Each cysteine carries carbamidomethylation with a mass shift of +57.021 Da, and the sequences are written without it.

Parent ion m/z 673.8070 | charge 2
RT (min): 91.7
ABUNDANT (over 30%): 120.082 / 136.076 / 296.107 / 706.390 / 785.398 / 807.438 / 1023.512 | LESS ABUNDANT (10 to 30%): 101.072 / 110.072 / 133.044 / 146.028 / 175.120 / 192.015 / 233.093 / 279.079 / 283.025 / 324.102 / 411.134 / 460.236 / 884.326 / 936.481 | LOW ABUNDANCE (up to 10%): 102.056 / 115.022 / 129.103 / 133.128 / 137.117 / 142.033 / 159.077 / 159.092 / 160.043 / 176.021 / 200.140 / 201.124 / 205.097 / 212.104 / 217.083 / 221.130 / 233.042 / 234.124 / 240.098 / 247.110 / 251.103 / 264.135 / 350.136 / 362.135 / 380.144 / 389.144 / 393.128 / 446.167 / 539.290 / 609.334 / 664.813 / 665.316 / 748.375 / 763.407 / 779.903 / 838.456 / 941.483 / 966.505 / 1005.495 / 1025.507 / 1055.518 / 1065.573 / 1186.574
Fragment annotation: 175.120 y1 +R; 609.334 y5; 706.390 y6 +P; 807.438 y7 +T; 936.481 y8 +E; 1023.512 y9 +S; 1186.574 y10 +Y; 324.102 b2 +CY; 411.134 b3 +S; 460.236 y8-NH3^2+; 1005.495 y9-H2O; 393.128 b3-H2O; 133.044 a1; 296.107 a2; 217.083 int SE; 233.093 int YS-H2O; 251.103 int YS; 362.135 int YSE-H2O; 380.144 int YSE; 102.056 imm E; 120.082 imm F; 136.076 imm Y
Putative peptide: CYSETPSSFLR
ID confidence: very strong, 99%
Molecular formula: C58H87N15O20S; Precursor error: +1.6 ppm; Matched intensity: 57%; Organism: Homo sapiens; Measured neutral mass: 1345.599 Da; Order taken from the database: S7-L10

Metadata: Taxon: Homo sapiens. Experimental condition: material: cultured cells; method: SILAC triplex (light, medium, heavy), Q Exactive HCD DDA; mixed cell types: embryonic stem cells, embryonic stem cell-derived MSC, bone marrow-derived MSC; extract: nuclear protein fraction; fraction: 4. The proteins underwent trypsin digestion. Fragmentation method: HCD.